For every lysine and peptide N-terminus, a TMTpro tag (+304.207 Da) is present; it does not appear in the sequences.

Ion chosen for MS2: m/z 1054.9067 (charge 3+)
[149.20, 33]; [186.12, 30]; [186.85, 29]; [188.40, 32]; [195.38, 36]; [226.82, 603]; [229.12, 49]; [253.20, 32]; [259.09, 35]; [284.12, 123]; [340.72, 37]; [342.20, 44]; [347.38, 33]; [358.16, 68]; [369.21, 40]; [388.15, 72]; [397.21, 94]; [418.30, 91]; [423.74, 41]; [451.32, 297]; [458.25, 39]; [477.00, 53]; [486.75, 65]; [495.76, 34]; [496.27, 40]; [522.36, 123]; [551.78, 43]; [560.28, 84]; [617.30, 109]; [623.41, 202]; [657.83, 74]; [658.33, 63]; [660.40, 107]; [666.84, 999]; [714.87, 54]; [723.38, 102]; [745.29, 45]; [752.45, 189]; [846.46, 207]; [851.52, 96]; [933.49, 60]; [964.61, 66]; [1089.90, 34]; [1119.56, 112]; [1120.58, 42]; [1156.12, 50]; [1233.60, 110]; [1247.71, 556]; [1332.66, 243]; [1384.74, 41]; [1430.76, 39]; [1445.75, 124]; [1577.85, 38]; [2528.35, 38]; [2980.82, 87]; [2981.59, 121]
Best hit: INQGESGENVLVEEIPADLVETAK, confident, 99%
PTMs: only the fixed ones
Elemental formula: C125[13C]14H230N30[15N]4O48
Calculated monoisotopic mass: 3161.6953 Da
Bonds covered: 15 of 23
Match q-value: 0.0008
Protein's organism: Bdellovibrio bacteriovorus
Precursor neutral mass: 3161.698 Da
Specificity: one end was not made by the enzyme
Peaks accounted for: {"1247.71": "y9", "451.32": "y1", "1332.66": "b10", "846.46": "b5", "623.41": "y3", "752.45": "y4", "1445.75": "b11", "522.36": "y2", "284.12": "int. PAD", "1119.56": "b8", "1233.60": "b9", "660.40": "b3", "851.52": "y5", "397.21": "int. IPAD", "418.30": "b1", "388.15": "int. SGEN", "358.16": "int. VEE", "964.61": "y6", "933.49": "b6", "229.12": "int. VE", "342.20": "int. LVE", "496.27": "int. PADLV", "259.09": "int. EE"}

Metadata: Proteins were cut into peptides with trypsin. Mass spectrometer used: Orbitrap Fusion Lumos.